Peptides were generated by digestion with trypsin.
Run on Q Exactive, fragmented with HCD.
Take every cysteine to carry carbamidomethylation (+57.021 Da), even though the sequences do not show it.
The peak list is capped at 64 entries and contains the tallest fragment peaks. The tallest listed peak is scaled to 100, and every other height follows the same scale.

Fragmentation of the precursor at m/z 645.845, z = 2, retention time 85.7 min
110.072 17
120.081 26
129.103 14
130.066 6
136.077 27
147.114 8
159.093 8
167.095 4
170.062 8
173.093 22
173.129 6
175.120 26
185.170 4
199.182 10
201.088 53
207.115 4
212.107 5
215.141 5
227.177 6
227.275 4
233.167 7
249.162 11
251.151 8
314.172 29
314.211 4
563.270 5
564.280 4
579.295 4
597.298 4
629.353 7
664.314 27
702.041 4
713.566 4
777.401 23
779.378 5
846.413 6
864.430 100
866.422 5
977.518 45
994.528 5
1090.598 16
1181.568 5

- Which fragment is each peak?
  175.120 y1, 563.270 y4, 664.314 y5, 777.401 y6, 864.430 y7, 977.518 y8, 1090.598 y9, 201.088 b2, 314.172 b3, 846.413 y7-H2O, 173.093 a2, 199.182 int LL-CO, 215.141 int LT, 227.177 int LL, 314.211 int LLS

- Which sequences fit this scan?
  AELLSLTQMER, probability 99%

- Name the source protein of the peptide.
  Zinc finger protein RFP (TRIM27, P14373), residues 169 to 179.

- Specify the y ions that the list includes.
  y1, y4, y5, y6, y7, y8 and y9.

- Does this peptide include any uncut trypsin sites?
  Zero missed sites.